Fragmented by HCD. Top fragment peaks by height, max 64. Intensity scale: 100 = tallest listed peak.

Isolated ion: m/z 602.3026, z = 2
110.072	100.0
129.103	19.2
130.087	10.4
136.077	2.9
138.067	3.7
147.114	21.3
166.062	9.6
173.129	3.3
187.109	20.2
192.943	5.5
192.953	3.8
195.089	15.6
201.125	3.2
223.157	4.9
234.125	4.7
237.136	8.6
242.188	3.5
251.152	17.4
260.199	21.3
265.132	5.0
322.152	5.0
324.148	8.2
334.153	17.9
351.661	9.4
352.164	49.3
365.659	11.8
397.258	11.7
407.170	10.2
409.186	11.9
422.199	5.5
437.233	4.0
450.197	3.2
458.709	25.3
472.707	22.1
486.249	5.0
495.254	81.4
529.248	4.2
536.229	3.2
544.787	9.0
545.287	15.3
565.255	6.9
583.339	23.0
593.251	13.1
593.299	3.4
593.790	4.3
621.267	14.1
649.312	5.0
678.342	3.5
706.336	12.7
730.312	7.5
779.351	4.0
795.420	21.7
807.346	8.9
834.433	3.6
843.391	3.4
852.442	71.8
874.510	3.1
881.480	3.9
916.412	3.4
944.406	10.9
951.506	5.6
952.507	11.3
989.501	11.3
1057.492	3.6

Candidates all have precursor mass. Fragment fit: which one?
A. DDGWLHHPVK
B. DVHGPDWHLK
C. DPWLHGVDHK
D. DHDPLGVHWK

Answer: B

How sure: 99%
Ions assigned:
ion	m/z
Imm-H	110.07
y1-H2O	129.10
y1-NH3	130.09
y1	147.11
a2	187.11
int(HG)	195.09
int(HL-CO)	223.16
int(VH)	237.14
y2-H2O	242.19
int(HL)	251.15
y2	260.20
int(WH)	324.15
b3-H2O	334.15
b3	352.16
y3	397.26
int(HGPD)	407.17
b4	409.19
int(WHL)	437.23
b8^2	472.71
y8-H2O^2	486.25
y8^2	495.25
b9^2	529.25
int(PDWH)	536.23
y9^2	544.79
y4	583.34
prec-H2O^2	593.30
prec-NH3^2	593.79
b6	621.27
int(PDWHL)	649.31
a7	779.35
y6	795.42
b7	807.35
y7-H2O	834.43
y7	852.44
a8	916.41
b8	944.41
y8	989.50
b9	1057.49